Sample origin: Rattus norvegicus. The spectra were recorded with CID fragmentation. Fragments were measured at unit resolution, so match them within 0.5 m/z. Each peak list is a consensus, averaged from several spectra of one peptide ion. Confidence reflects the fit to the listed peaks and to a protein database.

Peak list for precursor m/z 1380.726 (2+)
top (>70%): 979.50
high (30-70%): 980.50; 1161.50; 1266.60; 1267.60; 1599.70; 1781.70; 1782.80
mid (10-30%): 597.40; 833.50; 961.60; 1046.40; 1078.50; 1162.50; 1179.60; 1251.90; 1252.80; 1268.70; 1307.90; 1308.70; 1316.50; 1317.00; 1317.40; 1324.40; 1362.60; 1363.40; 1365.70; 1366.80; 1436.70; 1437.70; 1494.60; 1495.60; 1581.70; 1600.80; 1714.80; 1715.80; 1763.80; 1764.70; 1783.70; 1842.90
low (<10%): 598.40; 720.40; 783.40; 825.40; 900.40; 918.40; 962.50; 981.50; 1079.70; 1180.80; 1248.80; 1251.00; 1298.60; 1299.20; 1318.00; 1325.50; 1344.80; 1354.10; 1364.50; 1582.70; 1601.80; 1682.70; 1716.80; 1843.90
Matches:
1) GAEILADTFKDYAVSTVPVADSLHLK	0.99
Theoretical neutral mass: 2759.4382 Da; Bonds covered: 12 of 25; Protein's organism: Rattus norvegicus; Order not shown by the fragments: G1-F9, P18-V19, A20-D21, S22-H24, L25-K26
Peak assignments: 597.40: y5 | 598.40: y5 iso1 | 783.40: y7 | 900.40: b9-H2O | 918.40: b9 | 979.50: y9 | 980.50: y9 iso1 | 1046.40: b10 | 1078.50: y10 | 1079.70: y10 iso1 | 1161.50: b11 | 1162.50: b11 iso1 | 1179.60: y11 | 1251.00: b24++ | 1266.60: y12 | 1267.60: y12 iso1 | 1365.70: y13 | 1366.80: y13 iso1 | 1436.70: y14 | 1437.70: y14 iso1 | 1494.60: b14 | 1495.60: b14 iso1 | 1581.70: b15 | 1582.70: b15 iso1 | 1599.70: y15 | 1600.80: y15 iso1 | 1682.70: b16 | 1714.80: y16 | 1715.80: y16 iso1 | 1763.80: b17-H2O | 1764.70: b17-H2O iso1 | 1781.70: b17 | 1782.80: b17 iso1 | 1842.90: y17 | 1843.90: y17 iso1